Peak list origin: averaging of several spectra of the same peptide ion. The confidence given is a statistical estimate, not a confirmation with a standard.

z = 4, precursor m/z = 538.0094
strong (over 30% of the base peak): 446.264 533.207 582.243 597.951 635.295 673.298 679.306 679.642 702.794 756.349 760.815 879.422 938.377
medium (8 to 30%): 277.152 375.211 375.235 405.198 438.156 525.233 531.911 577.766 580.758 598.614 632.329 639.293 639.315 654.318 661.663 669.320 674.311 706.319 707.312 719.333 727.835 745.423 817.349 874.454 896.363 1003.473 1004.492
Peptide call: IDETHVEQGHEELDAASLR (near certain, 99%)
Formula: C89H141N27O35 | Bond coverage: 9 of 18 | Order taken from the database: D2-E3, T4-V6, E7-H10, D14-A15, S17-R19
Labelled peaks: y3 at 375.235; y4 at 446.264; y6 at 632.329; y7 at 745.423; y8 at 874.454; y9 at 1003.473; y13^2 at 727.835; y16^3 at 597.951; y18^3 at 679.306; b12^2 at 702.794; y12-H2O^2 at 654.318; y13-NH3^2 at 719.333; y18^3 M+1 at 679.642; y9 M+1 at 1004.492

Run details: Material from Zea mays was analysed. Precursor fragmentation: CID.